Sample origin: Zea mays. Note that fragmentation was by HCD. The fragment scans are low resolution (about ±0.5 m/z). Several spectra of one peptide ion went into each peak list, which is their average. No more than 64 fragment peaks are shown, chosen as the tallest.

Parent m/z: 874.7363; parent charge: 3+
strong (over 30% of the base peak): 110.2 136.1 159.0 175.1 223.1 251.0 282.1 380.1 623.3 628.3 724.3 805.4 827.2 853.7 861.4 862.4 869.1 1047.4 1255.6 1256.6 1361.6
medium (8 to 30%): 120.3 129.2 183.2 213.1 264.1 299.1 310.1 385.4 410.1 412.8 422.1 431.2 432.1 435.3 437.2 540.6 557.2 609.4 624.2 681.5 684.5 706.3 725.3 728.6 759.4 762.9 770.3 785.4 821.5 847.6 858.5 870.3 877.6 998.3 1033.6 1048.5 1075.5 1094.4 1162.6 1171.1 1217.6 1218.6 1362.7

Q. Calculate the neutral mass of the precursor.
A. With 1.00728 as the proton mass, (m/z − 1.00728) × 3 = 2621.187 Da.

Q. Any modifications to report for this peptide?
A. Yes. Modification(s): oxidation on M5.

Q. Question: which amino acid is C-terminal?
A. Residue: arginine (R).

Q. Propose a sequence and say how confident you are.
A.
1. SGHQM(ox)VNVQTYGSGLWHTWFDR 99%

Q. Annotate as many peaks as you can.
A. imm. H = 110.2; imm. Y = 136.1; imm. W = 159.0; y1 = 175.1; b3-18 = 264.1; b3 = 282.1; b4 = 410.1; y6^2 = 431.2; b8^2 = 435.3; y3 = 437.2; b5 = 557.2; y9^2 = 609.4; y4 = 623.3; y4 13C = 624.2; y11^2 = 681.5; y5-18 = 706.3; y5 = 724.3; y5 13C = 725.3; y12^2 = 762.9; b7 = 770.3; y6 = 861.4; y6 13C = 862.4; y14^2 = 877.6; y17^2 = 1033.6; y7 = 1047.4; y7 13C = 1048.5; y19^2 = 1171.1; y9 = 1217.6; y11 = 1361.6; y11 13C = 1362.7

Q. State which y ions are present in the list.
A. y1, y3, y4, y5, y6, y7, y9, y11, y12, y14, y17 and y19.

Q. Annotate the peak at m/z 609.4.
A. m/z 609.4 is identified as y9^2, representing the last 9 residues (GLWHTWFDR), charge 2+.

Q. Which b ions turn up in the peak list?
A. b3, b4, b5, b7 and b8.